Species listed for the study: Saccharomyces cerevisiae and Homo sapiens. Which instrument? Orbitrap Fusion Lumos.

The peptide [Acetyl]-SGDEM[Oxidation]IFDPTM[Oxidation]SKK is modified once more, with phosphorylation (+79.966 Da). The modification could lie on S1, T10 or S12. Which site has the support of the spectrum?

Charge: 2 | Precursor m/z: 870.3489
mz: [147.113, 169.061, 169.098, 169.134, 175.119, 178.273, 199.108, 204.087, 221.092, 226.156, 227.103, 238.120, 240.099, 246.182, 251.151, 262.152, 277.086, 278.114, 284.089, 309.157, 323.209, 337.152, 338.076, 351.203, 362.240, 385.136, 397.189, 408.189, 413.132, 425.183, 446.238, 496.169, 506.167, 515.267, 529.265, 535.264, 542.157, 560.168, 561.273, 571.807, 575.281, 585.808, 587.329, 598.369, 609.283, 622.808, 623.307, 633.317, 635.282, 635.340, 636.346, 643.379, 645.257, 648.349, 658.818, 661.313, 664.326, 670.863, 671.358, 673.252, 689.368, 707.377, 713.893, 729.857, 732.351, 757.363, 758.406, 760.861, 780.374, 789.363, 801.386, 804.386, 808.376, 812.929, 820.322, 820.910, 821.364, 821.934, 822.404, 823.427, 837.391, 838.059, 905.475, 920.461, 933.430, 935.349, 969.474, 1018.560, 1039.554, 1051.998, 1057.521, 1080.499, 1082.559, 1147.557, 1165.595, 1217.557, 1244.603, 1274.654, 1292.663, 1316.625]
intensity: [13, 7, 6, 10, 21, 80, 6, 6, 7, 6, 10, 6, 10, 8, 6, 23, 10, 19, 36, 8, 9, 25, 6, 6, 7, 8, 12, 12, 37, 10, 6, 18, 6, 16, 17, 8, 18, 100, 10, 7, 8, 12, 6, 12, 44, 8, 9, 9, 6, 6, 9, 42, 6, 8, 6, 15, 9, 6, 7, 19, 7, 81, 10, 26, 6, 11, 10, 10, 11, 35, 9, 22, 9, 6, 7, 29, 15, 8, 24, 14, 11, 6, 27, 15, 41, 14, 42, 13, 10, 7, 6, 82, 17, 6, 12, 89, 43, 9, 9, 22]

The modification is placed on S1, which gives [Acetyl]-S[Phospho]GDEM[Oxidation]IFDPTM[Oxidation]SKK. Modification at S1 explains y6 at 707.377, y7 at 822.404 and y8 at 969.474; modification at T10 does not. There is a fit between y6 at 707.377, y7 at 822.404 and y8 at 969.474 and S1, and none between y6 at 707.377, y7 at 822.404 and y8 at 969.474 and S12.

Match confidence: very strong, 99%
Annotated peaks:
b5-H3PO4	560.168
y6	707.377
y8	969.474
y6-CH4SO	643.379
b4-H3PO4	413.132
b3-H3PO4	284.089
y8-CH4SO	905.475
y7	822.404
y7-H2O	804.386
b6-H3PO4	673.252
y9	1082.559
parent-H3PO4^2+	821.364
b8-H3PO4	935.349
y1	147.113
y9-CH4SO	1018.560
y10-CH4SO	1165.595
y7-CH4SO	758.406
internal-PTM[Oxidation]SK	561.273
y6-H2O	689.368
b2-H3PO4	169.061
b7-H3PO4	820.322
y3	362.240